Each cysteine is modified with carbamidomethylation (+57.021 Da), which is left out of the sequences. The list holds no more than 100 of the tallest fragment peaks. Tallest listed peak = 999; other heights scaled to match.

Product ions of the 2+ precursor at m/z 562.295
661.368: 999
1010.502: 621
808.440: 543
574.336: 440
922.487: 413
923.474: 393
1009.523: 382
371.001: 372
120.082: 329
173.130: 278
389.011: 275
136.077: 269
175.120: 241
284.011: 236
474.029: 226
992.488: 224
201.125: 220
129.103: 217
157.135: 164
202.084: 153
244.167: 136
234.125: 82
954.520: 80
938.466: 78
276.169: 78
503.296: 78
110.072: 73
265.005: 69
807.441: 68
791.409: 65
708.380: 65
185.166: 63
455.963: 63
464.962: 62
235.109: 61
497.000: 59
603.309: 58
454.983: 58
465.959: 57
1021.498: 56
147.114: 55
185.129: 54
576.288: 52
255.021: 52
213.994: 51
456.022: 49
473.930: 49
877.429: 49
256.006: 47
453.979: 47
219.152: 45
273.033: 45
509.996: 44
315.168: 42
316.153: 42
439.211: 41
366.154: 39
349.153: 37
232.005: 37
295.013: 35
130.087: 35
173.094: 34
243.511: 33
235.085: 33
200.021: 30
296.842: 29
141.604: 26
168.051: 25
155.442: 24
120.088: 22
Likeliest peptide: ISN(deam)FSANLTR - 99%
Modified residues: deamidation on N3
Formula: C48H78N14O17
Monoisotopic mass: 1122.5669 Da
Matched intensity: 48%
Backbone bonds with an ion: 8 of 9
Source protein: Neuronal acetylcholine receptor subunit alpha-3 (CHRNA3, P32297)
Protein's organism: Homo sapiens
Explained peaks:
120.082	Imm-F
173.130	a2
175.120	y1
201.125	b2
235.109	int. FS
276.169	y2
316.153	b3
503.296	y4
574.336	y5
661.368	y6
791.409	y7-17
808.440	y7
923.474	y8
992.488	y9-18
1010.502	y9

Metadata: The sample was obtained from Homo sapiens. Protease for the digest: trypsin. Fragmented using HCD.